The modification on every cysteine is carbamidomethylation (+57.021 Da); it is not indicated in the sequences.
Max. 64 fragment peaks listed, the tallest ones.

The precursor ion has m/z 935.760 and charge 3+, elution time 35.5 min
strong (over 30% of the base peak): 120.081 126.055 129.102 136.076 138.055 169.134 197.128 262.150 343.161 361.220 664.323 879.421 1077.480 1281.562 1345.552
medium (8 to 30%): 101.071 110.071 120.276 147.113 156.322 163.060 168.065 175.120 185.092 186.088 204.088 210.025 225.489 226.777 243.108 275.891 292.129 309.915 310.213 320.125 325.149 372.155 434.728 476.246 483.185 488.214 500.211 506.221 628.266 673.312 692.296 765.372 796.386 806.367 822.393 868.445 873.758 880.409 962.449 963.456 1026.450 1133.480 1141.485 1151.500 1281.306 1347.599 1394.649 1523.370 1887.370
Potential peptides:
  SATTYQQEGGQPVIGFDM[+15.9949]GGTSTDVSR, 99%
Modified residues: oxidation on M18
Molecular formula: C116H181N33O46S
Theoretical neutral mass: 2804.2559 Da
Protein: 5-oxoprolinase (OPLAH, O14841)
Residues: 298-324
Organism: Homo sapiens
Neutral mass: 2804.258 Da
Stretches of unproven order: S1-Q6, Q7-Q11, P12-V13, G15-F16, S22-T23
Labelled peaks: Q immonium at 101.071; F immonium at 120.081; Y immonium at 136.076; internal PV-CO at 169.134; y_1 at 175.120; internal GQ at 186.088; internal PV at 197.128; internal GGQ at 243.108; y_2 at 262.150; internal YQ at 292.129; internal PVI at 310.213; internal GFD at 320.125; b_4-H2O at 343.161; y_3 at 361.220; y_4 at 476.246; b_5-H2O at 506.221; y_6 at 664.323; y_7 at 765.372; y_8 at 822.393; y_9 at 879.421; y_10-CH4SO at 962.449; y_10-CH4SO isotope at 963.456; y_10 at 1026.450; y_21^2 at 1077.480; b_11-H2O at 1133.480; y_11 at 1141.485; b_11 at 1151.500; y_13-CH4SO at 1281.562; y_13 at 1345.552; b_13 at 1347.599; y_14-CH4SO at 1394.649

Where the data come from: The sample was prepared from Homo sapiens. Conditions of this sample: material: ejaculated spermatozoa. The fragmentation method was HCD.